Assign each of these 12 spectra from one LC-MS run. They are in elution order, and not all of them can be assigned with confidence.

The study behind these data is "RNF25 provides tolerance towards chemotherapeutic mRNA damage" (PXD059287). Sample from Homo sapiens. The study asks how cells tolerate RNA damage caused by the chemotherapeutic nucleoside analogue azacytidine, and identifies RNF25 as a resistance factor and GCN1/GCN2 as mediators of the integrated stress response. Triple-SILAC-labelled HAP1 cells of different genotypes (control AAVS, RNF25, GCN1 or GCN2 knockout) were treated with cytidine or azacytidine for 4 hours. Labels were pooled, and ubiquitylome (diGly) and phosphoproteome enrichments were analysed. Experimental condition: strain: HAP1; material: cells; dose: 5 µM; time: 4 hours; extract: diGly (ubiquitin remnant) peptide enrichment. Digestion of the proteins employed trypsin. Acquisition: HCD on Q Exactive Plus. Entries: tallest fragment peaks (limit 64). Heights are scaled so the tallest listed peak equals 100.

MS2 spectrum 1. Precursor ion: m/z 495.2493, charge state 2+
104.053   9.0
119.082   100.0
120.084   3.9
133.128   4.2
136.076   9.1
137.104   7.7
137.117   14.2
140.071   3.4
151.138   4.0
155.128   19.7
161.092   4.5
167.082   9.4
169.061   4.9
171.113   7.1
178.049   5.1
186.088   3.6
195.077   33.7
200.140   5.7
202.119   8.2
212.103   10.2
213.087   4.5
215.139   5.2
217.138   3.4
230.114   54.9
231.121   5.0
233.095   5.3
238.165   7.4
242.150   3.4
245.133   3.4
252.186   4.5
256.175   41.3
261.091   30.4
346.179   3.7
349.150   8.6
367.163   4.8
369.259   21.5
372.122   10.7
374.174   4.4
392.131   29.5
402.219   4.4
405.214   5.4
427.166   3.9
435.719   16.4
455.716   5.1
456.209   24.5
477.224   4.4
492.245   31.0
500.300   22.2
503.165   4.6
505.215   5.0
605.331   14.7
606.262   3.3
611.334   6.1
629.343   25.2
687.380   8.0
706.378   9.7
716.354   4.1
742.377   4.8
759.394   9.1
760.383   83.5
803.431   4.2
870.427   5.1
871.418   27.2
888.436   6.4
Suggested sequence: TQMEMLTK[Label:13C(6)15N(2)]
Confidence: 99%
Not ruled out: none
Calculated monoisotopic mass: 988.4813 Da; Error: +2.8 ppm; Share of listed intensity explained: 56%; Cleavages seen: 7 of 7; Taxon: Homo sapiens
Peak labels: 760.383: y6 | 230.114: b2 | 256.175: y2 | 261.091: int ME | 392.131: int MEM | 871.418: y7-17 | 629.343: y5 | 500.300: y4 | 369.259: y3 | 155.128: y1 | 435.719: y7-18(2+) | 137.117: y1-18 | 212.103: b2-18 | 104.053: imm M | 202.119: a2 | 238.165: y2-18 | 888.436: y7 | 611.334: y5-18 | 233.095: int ME-28 | 215.139: int LT | 870.427: y7-18 | 505.215: int MEML | 742.377: y6-18 | 213.087: b2-17 | 374.174: int EML | 346.179: int MLT | 217.138: int ML-28 | 245.133: int ML

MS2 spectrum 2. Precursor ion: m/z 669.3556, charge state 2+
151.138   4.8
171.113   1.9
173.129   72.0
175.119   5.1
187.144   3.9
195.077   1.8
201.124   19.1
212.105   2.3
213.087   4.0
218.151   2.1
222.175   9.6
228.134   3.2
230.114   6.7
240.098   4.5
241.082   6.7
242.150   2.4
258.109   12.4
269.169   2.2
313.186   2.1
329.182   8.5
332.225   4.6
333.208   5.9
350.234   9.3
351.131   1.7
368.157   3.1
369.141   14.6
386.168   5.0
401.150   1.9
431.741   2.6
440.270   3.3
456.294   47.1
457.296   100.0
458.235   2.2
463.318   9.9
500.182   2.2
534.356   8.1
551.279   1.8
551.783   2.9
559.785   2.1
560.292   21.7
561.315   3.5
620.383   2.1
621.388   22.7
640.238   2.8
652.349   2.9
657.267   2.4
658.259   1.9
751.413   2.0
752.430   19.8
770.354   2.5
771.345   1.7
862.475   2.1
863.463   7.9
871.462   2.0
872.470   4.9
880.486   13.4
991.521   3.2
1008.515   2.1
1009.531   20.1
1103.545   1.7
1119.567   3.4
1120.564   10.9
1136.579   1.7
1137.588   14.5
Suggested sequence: TVQEQMSALQAK[Label:2H(4)]
Confidence: 99%
Not ruled out: none
Calculated monoisotopic mass: 1336.6959 Da; Error: +0.6 ppm; Share of listed intensity explained: 57%; Cleavages seen: 10 of 11; Taxon: Homo sapiens
Peak labels: 173.129: a2 | 621.388: y6 | 560.292: y10-18(2+) | 1009.531: y9 | 752.430: y7 | 201.124: b2 | 1137.588: y10 | 880.486: y8 | 258.109: int QE | 1120.564: y10-17 | 463.318: y4 | 222.175: y2 | 350.234: y3 | 329.182: b3 | 534.356: y5 | 863.463: y8-17 | 230.114: int QE-28 | 333.208: y3-17 | 386.168: int QEQ | 151.138: y1 | 332.225: y3-18 | 240.098: int QE-18 | 991.521: y9-18 | 228.134: int VQ | 368.157: int QEQ-18 | 431.741: y8-18(2+) | 242.150: int LQ | 313.186: int ALQ | 862.475: y8-18

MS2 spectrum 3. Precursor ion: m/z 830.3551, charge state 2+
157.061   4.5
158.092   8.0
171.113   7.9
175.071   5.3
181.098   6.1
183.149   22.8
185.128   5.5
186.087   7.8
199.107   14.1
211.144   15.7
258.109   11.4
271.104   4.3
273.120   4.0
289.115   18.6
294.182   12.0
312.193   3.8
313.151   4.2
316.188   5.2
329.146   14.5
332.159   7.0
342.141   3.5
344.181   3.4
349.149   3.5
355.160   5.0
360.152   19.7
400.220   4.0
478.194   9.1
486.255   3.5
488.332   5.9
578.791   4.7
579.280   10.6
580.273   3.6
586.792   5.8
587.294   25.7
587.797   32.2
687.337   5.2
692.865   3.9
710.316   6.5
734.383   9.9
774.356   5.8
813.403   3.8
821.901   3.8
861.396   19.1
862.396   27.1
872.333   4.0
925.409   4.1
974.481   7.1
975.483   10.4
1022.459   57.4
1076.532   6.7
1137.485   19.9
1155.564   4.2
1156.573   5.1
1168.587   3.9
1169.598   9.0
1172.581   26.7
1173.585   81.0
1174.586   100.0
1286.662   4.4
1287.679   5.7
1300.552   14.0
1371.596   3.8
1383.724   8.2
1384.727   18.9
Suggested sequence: SSNAYDPSQMC[+125.0477]AEK[+4.0251]
Confidence: 90%
Not ruled out: none
Taxon: Homo sapiens
Peak labels: 1022.459: y8 | 1137.485: y9 | 360.152: b4 | 289.115: b3 | 1300.552: y10 | 579.280: y4 | 332.159: a4 | 710.316: y5 | 175.071: b2 | 157.061: b2-18 | 271.104: b3-18 | 313.151: int PSQ | 925.409: y7 | 273.120: int SNA | 1371.596: y11 | 342.141: b4-18 | 349.149: int NAY

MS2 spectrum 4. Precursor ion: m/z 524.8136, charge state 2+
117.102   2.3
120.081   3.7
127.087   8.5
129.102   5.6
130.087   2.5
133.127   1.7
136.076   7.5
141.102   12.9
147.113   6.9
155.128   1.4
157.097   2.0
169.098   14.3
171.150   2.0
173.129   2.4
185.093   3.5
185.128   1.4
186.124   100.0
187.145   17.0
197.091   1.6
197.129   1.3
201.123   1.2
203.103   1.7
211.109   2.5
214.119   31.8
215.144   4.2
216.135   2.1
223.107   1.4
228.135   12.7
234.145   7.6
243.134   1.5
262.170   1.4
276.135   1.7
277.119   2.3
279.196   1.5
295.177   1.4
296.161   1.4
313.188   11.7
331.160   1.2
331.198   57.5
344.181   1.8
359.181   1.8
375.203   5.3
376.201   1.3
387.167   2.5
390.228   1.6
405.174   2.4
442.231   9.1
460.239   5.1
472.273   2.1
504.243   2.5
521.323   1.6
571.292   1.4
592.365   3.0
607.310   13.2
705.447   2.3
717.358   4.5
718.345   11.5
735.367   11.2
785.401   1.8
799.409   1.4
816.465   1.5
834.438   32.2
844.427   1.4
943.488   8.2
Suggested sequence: TLEIALEQK[Label:2H(4)]
Confidence: 75%
Not ruled out: none
Peak labels: 187.145: a2 | 592.365: y5 | 705.447: y6 | 344.181: b3 | 133.127: y1-18 | 390.228: y3-18 | 521.323: y4 | 279.196: y2 | 262.170: y2-17 | 197.129: b2-18

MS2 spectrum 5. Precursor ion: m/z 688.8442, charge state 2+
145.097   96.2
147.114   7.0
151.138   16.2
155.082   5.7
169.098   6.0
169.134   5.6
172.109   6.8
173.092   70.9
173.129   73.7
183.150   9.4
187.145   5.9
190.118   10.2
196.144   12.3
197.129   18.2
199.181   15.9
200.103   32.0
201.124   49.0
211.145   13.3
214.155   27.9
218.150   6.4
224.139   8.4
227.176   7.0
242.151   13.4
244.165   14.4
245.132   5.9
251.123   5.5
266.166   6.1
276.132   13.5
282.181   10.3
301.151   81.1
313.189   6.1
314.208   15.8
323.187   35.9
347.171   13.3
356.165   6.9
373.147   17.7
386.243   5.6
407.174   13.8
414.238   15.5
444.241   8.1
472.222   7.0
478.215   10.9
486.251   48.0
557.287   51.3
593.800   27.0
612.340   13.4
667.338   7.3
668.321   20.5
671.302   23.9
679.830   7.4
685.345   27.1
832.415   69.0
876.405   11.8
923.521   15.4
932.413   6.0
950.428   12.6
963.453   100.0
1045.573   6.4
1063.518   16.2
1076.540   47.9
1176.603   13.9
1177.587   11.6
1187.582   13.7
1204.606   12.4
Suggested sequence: TAQIMFQAYGDK[Label:2H(4)]
Confidence: 99%
Not ruled out: none
Calculated monoisotopic mass: 1375.6744 Da; Error: -0.4 ppm; Share of listed intensity explained: 66%; Cleavages seen: 10 of 11; Taxon: Homo sapiens
Peak labels: 963.453: y8 | 145.097: a2 | 301.151: b3 | 173.092: b2 | 832.415: y7 | 557.287: y5 | 486.251: y4 | 1076.540: y9 | 323.187: y3 | 200.103: int AQ | 214.155: int QI-28 | 685.345: y6 | 593.800: y10-18(2+) | 668.321: y6-17 | 151.138: y1 | 414.238: b4 | 407.174: int MFQ | 1187.582: y10-17 | 276.132: int FQ | 242.151: int QI | 347.171: int FQA | 1204.606: y10 | 478.215: int MFQA | 667.338: y6-18 | 172.109: int AQ-28 | 266.166: y2 | 313.189: int AQI | 245.132: int IM | 155.082: b2-18 | 386.243: a4

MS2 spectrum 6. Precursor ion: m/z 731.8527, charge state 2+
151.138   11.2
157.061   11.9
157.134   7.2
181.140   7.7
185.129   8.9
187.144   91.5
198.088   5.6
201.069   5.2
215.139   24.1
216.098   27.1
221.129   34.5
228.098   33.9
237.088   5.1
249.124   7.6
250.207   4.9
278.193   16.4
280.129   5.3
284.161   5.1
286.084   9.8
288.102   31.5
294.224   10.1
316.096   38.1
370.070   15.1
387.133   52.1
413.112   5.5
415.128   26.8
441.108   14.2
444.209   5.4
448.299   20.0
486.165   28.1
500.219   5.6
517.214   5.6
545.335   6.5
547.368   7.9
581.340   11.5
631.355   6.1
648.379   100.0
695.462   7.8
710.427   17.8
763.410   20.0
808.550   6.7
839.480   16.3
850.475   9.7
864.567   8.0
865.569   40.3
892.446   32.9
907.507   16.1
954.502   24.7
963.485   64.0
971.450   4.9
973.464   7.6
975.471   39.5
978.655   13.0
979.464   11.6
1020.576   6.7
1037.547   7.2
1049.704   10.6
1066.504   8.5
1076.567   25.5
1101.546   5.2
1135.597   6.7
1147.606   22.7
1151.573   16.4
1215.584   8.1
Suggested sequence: SC[+125.0477]ALAEDPQELR[+6.0201]
Confidence: 90%
Not ruled out: none
Taxon: Homo sapiens
Peak labels: 648.379: y5 | 963.485: y8 | 387.133: b3 | 316.096: b2 | 892.446: y7 | 288.102: a2 | 1076.567: y9 | 1147.606: y10 | 763.410: y6 | 294.224: y2 | 181.140: y1 | 631.355: y5-17 | 500.219: b4

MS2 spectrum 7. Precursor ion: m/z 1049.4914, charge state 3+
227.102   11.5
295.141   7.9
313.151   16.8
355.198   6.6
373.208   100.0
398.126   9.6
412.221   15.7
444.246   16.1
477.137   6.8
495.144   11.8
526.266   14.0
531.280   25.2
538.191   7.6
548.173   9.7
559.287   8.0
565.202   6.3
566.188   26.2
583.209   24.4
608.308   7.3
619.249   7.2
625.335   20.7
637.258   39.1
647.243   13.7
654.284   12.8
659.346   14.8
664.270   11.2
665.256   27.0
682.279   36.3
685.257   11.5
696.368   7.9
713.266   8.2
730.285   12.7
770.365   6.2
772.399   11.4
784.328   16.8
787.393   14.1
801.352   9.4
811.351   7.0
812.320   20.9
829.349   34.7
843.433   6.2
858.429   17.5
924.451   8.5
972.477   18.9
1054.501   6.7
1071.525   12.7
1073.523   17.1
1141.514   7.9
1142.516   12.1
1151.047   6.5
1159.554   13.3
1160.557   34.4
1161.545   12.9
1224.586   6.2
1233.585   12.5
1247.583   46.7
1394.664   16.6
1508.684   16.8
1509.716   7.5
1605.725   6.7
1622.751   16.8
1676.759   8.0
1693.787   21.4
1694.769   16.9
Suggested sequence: GGN[Ammonia-loss]GENAVFPSQVNVANNFSSTNAQQSAPEK
Confidence: 55%
Not ruled out: GGNGEN[Ammonia-loss]AVFPSQVNVANNFSSTNAQQSAPEK (prob. 15%)
The peaks do not settle the modification site.
Peak labels (best match): 373.208: y3 | 1247.583: y12 | 682.279: b8 | 829.349: b9 | 1160.557: y11 | 665.256: b8-17 | 566.188: b7-17 | 531.280: y5 | 583.209: b7 | 1693.787: y16 | 812.320: b9-17 | 625.335: int PSQVNV | 972.477: y9 | 858.429: y8 | 1073.523: y10 | 1508.684: y14 | 1622.751: y15 | 313.151: int PSQ | 1394.664: y13 | 444.246: y4 | 412.221: int PSQV | 659.346: y6 | 787.393: y7 | 526.266: int PSQVN | 1159.554: y22(2+) | 654.284: a8 | 495.144: b6-17 | 227.102: int PE | 664.270: b8-18 | 398.126: b5 | 801.352: a9 | 1676.759: y16-17 | 295.141: int PSQ-18 | 1141.514: b12 | 811.351: b9-18 | 1605.725: y15-17 | 355.198: y3-18 | 1151.047: y22-17(2+) | 565.202: b7-18 | 770.365: y7-17 | 1224.586: y23-17(2+)

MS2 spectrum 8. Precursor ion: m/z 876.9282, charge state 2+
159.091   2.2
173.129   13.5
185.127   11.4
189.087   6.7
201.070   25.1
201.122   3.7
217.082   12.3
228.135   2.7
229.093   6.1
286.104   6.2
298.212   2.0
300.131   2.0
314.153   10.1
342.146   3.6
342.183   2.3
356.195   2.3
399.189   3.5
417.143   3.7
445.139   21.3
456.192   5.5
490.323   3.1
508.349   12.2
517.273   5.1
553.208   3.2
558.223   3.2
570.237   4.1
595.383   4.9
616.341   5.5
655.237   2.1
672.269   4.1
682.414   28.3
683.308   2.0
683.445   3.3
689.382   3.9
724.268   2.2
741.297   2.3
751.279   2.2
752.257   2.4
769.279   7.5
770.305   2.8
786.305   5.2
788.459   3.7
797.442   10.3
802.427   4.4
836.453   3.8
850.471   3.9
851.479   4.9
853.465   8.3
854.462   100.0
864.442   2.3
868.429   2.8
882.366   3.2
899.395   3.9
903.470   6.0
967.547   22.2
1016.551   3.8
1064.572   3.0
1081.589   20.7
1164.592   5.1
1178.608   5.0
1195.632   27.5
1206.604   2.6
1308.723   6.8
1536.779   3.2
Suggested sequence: SEC[+125.0477]LNNIGDSSPLIR[+10.0083]
Confidence: 90%
Not ruled out: none
Taxon: Homo sapiens
Peak labels: 854.462: y8 | 682.414: y6 | 1195.632: y11 | 967.547: y9 | 445.139: b3 | 1081.589: y10 | 217.082: b2 | 508.349: y4 | 185.127: y1 | 797.442: y7 | 769.279: b6-17 | 1308.723: y12 | 189.087: a2 | 229.093: int NN | 456.192: int C[+125.0477]LN | 786.305: b6 | 1178.608: y11-17 | 595.383: y5 | 570.237: int C[+125.0477]LNN | 672.269: b5 | 899.395: b7 | 836.453: y8-18 | 417.143: a3 | 882.366: b7-17 | 558.223: b4 | 1536.779: y13 | 1064.572: y10-17 | 228.135: int LN | 655.237: b5-17 | 298.212: y2

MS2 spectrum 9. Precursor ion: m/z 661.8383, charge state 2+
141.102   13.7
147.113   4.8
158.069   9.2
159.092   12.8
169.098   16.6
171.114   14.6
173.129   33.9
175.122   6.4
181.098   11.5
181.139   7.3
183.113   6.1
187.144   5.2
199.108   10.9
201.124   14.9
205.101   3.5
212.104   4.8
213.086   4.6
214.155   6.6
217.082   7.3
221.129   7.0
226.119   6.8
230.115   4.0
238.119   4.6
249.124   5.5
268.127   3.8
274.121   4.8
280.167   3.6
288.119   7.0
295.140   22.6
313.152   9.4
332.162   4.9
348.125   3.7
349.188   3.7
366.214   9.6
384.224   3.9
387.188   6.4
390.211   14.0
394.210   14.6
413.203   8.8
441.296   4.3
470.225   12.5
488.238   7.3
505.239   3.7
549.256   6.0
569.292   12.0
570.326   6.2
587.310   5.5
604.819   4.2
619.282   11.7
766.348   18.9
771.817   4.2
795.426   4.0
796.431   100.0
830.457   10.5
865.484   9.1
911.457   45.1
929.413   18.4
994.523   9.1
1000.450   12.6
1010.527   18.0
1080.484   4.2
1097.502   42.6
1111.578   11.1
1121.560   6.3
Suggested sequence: GGPTVDPEELFR[Label:13C(6)]
Confidence: 99%
Not ruled out: none
Calculated monoisotopic mass: 1321.6610 Da; Error: +0.8 ppm; Share of listed intensity explained: 36%; Cleavages seen: 7 of 11; Taxon: Homo sapiens
Peak labels: 796.431: y6 | 911.457: y7 | 295.140: b4-18 | 1010.527: y8 | 394.210: b5-18 | 390.211: y6-17(2+) | 1111.578: y9 | 313.152: b4 | 413.203: int PTVD | 181.139: y1 | 212.104: b3 | 441.296: y3 | 604.819: y10(2+)

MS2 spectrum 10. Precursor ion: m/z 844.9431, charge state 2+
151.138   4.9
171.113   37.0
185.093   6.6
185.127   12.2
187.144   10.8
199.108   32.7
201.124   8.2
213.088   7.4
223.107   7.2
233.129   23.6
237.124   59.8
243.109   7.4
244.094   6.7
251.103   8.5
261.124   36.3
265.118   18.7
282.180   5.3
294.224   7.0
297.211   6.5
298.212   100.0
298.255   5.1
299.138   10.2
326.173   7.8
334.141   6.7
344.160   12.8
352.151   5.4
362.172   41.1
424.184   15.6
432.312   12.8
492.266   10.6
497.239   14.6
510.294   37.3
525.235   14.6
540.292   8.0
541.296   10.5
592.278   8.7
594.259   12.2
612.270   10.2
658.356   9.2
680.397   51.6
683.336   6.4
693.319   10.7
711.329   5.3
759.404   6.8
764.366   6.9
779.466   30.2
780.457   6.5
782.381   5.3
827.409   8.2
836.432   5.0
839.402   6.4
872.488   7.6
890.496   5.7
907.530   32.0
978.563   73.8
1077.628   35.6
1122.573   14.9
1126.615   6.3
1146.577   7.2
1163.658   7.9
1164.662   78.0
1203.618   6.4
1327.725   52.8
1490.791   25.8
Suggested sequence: TPYYSVAQVGIPDLR[Label:13C(6)15N(4)]
Confidence: 90%
Not ruled out: none
Calculated monoisotopic mass: 1687.8809 Da; Error: -5.5 ppm; Share of listed intensity explained: 74%; Cleavages seen: 11 of 14; Taxon: Homo sapiens
Peak labels: 298.212: y2 | 1164.662: y11 | 978.563: y9 | 1327.725: y12 | 680.397: y6 | 362.172: b3 | 510.294: y4 | 171.113: a2 | 261.124: int PY | 1077.628: y10 | 199.108: b2 | 907.530: y8 | 779.466: y7 | 1490.791: y13 | 233.129: int PY-28 | 424.184: int PYY | 497.239: a4 | 525.235: b4 | 344.160: b3-18 | 594.259: b5-18 | 185.127: y1 | 693.319: b6-18 | 612.270: b5 | 251.103: int YS | 326.173: int IPD | 213.088: int PD | 223.107: int YS-28 | 764.366: b7-18 | 185.093: int PD-28 | 683.336: a6 | 890.496: y8-17 | 711.329: b6 | 782.381: b7 | 836.432: precursor-17(2+)

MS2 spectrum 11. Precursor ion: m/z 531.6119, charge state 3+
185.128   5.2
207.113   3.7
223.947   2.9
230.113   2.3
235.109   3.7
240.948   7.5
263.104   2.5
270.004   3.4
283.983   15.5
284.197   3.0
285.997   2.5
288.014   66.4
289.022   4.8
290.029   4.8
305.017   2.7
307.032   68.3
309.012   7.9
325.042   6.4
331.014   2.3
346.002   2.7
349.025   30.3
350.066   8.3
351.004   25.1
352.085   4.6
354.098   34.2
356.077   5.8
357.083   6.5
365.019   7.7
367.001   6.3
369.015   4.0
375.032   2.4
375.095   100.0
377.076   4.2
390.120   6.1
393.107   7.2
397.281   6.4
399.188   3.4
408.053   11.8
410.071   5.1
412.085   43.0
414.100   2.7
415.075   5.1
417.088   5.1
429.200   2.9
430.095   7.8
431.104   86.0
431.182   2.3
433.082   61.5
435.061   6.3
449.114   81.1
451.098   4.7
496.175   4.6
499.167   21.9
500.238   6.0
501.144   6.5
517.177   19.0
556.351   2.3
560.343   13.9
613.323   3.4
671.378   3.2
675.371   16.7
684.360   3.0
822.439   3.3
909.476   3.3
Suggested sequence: TPTEALASFDYIVR[Label:13C(6)15N(4)]
Confidence: 90%
Not ruled out: none
Calculated monoisotopic mass: 1591.8121 Da; Error: +1.1 ppm; Share of listed intensity explained: 7%; Cleavages seen: 10 of 13; Taxon: Homo sapiens
Peak labels: 675.371: y5 | 560.343: y4 | 397.281: y3 | 500.238: b5 | 185.128: y1 | 613.323: b6 | 909.476: y7 | 822.439: y6 | 284.197: y2 | 684.360: b7 | 429.200: b4

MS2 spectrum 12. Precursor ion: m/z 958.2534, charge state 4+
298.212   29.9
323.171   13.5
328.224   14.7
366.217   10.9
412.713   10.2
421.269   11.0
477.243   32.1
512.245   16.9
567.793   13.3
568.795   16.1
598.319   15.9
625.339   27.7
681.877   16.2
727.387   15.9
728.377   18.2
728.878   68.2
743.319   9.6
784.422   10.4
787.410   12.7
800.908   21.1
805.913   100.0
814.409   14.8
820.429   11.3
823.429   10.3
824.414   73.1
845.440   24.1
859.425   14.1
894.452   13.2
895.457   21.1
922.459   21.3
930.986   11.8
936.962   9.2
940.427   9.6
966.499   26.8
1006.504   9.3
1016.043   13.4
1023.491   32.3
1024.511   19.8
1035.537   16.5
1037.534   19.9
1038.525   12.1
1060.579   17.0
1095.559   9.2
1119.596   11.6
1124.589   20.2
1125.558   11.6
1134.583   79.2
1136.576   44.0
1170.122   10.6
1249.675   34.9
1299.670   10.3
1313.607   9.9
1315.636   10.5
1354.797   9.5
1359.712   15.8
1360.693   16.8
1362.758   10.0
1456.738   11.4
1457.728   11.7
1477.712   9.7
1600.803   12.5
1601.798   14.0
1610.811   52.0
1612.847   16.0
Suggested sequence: TLLEGPDPAELLLM[Oxidation]GSYLGK[GG]PGPPQPAAAPEGQDLR at M+1
Confidence: 90%
Not ruled out: none
Calculated monoisotopic mass: 3827.9404 Da; Share of listed intensity explained: 20%; Cleavages seen: 10 of 35; Taxon: Homo sapiens
Peak labels: 1136.576: b11 | 1249.675: b12 | 1023.491: b10 | 895.457: b9 isotope | 800.908: y16(2+) | 1124.589: y11 | 814.409: y7 | 328.224: b3 | 1601.798: y16 isotope | 894.452: b9 | 1600.803: y16 | 823.429: b8 | 1362.758: b13